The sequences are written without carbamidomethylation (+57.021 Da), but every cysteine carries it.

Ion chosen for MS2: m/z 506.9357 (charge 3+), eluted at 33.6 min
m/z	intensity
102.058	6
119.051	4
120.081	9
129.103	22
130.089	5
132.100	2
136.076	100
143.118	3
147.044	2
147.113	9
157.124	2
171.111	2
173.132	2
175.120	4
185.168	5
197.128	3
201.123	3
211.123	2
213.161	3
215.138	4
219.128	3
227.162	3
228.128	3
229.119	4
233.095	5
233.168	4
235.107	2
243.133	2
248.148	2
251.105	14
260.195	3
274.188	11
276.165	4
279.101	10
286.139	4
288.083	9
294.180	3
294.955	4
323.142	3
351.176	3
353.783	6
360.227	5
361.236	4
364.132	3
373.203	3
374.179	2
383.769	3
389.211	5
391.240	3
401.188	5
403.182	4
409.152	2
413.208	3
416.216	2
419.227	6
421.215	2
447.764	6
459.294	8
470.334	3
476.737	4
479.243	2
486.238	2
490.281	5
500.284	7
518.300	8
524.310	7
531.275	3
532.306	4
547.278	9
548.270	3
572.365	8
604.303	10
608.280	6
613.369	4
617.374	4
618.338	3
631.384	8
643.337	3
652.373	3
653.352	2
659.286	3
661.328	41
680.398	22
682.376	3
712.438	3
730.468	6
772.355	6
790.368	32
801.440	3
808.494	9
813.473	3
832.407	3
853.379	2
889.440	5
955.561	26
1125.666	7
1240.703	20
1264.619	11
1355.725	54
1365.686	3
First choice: YDDGIFKGVYTLK (99%)
Formula: C72H107N15O21; Monoisotopic mass: 1517.7766 Da; Mass error: +5.7 ppm; Matched intensity: 45%; Bond coverage: 9 of 12; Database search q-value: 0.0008; From protein: Agglutinin domain-containing protein (E5676_scaffold266G001170, A0A5A7TF97); Position in protein: 441-453; Stretches of unproven order: G4-I5, G8-V9, Y10-T11
Peak annotations: {"imm. F": 120.081, "y1-H2O": 129.103, "imm. Y": 136.076, "y1": 147.113, "a2": 251.105, "y2": 260.195, "b2": 279.101, "internal DGI": 286.139, "internal DDG": 288.083, "y4": 524.310, "y6": 680.398, "y7": 808.494, "y8": 955.561, "y10": 1125.666, "y11": 1240.703, "y12": 1355.725}

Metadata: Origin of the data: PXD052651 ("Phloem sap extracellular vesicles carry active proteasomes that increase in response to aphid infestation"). This one is from Cucumis melo var. momordica. The study characterises the proteome of extracellular vesicles isolated from melon phloem sap and asks how it changes in response to aphid infestation. Vesicle samples from aphid-infested and non-infested plants were analysed; each run holds two pooled samples, with two runs per condition. The sample: material: phloem sap extracellular vesicles. The protease used was trypsin. What were the spectra measured on? TripleTOF 5600.